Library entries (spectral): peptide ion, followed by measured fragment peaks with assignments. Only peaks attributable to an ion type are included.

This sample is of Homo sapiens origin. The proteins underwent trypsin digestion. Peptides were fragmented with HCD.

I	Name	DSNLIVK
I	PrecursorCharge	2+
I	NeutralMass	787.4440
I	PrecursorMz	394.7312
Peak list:
129.103,277[y1-H2O+]  130.087,303[y1-NH3+]  147.113,895[y1+]  175.072,834[a2+]  185.056,94[b2-H2O+]  200.140,46[NL-CO internal]
202.083,60[SN internal]  203.067,489[b2+]  227.176,39[LI internal]  228.135,48[NL internal]  228.172,59[y2-H2O+]  246.182,691[y2+]
299.100,141[b3-H2O+]  315.166,40[SNL internal]  317.110,212[b3+]  337.218,58[y6++]  341.220,125[NLI internal]  359.266,402[y3+]
385.726,140[precursor-H2O++]  402.201,70[a4+]  412.184,81[b4-H2O+]  430.195,269[b4+]  440.289,36[NLIV internal]  472.351,415[y4+]
525.267,43[b5-H2O+]  526.253,48[b5-NH3+]  543.278,95[b5+]  569.368,138[y5-NH3+]  586.394,999[y5+]  655.421,38[y6-H2O+]
656.400,53[y6-NH3+]  673.427,211[y6+]
Conf.: 99%

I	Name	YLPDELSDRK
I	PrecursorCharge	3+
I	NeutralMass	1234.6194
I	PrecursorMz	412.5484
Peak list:
129.103,162[y1-H2O+]  130.087,72[y1-NH3+]  136.076,999[immonium Y]  147.113,122[y1+]  173.129,16[LS-CO internal]  175.072,14[SD-CO internal]
185.092,136[PD-CO internal]  201.124,34[LS internal]  203.067,23[SD internal]  213.087,233[PD internal]  217.083,25[DE-CO internal]  245.078,30[DE internal]
249.160,603[a2+]  277.155,63[b2+]  303.215,103[y2+]  342.130,139[PDE internal]  455.216,27[LPDE internal]  505.277,208[y4+]
618.360,106[y5+]  729.391,26[y6-H2O+]  747.400,171[y6+]  844.418,14[y7-H2O+]  862.429,279[y7+]
Conf.: 99%